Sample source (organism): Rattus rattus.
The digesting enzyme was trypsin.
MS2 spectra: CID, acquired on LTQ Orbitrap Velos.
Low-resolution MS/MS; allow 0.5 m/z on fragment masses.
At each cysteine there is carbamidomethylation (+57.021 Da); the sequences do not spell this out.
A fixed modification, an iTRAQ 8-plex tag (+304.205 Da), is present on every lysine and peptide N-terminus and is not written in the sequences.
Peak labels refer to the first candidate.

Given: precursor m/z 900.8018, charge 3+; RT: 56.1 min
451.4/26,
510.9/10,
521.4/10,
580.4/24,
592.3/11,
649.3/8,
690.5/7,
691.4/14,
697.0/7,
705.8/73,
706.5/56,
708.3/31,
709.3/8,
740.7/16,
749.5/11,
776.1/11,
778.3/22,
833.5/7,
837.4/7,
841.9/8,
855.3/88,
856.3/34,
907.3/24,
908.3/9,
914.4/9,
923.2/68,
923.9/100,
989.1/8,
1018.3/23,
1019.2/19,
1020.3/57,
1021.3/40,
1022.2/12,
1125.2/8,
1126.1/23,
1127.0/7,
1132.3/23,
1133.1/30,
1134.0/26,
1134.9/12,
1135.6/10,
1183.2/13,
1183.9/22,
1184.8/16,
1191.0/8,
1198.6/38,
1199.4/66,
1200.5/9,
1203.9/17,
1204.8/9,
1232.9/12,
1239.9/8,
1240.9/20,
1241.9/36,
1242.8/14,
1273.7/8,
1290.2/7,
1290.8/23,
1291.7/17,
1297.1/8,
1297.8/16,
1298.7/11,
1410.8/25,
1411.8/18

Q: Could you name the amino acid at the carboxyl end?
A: The residue is lysine (K).

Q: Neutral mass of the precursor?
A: Taking the proton mass 1.00728 off the m/z and then multiplying by 3 gives 2699.384 Da.

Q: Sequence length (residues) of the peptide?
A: A total of 18 residues.

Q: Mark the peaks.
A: 451.4 [y1 +K], 580.4 [y2 +E], 708.3 [y3 +Q], 855.3 [y4 +F], 1018.3 [y5 +Y], 1132.3 [y6 +N], 1290.8 [y8 +SA], 778.3 [b5], 907.3 [b6 +E], 1020.3 [b7 +I], 649.3 [b9++ +YN], 1410.8 [b10 +L], 705.8 [b10++], 749.5 [b11++ +S], 841.9 [b13++ +AN], 923.9 [b14++ +Y], 690.5 [y3-H2O], 837.4 [y4-H2O], 1273.7 [y8-NH3], 697.0 [b10-H2O++], 776.1 [b12-H2O++], 914.4 [b14-H2O++], 709.3 [y3 iso1], 856.3 [y4 iso1], 908.3 [b6 iso1], 1019.2 [y5 iso1], 1021.3 [b7 iso1], 1291.7 [y8 iso1], 1411.8 [b10 iso1]

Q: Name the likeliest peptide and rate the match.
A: TDGTVEIYNLSANYFQEK (0.99)

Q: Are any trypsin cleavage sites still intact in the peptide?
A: None present.

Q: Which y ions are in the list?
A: y1, y2, y3, y4, y5, y6 and y8.

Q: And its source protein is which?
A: U3 small nucleolar RNA-associated protein 4 homolog (Utp4, Q5I0C9, Rattus norvegicus), residues 36 to 53.

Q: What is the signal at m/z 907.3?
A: The peak at m/z 907.3 comes from b6, that is, the first 6 residues (TDGTVE), charge 1+.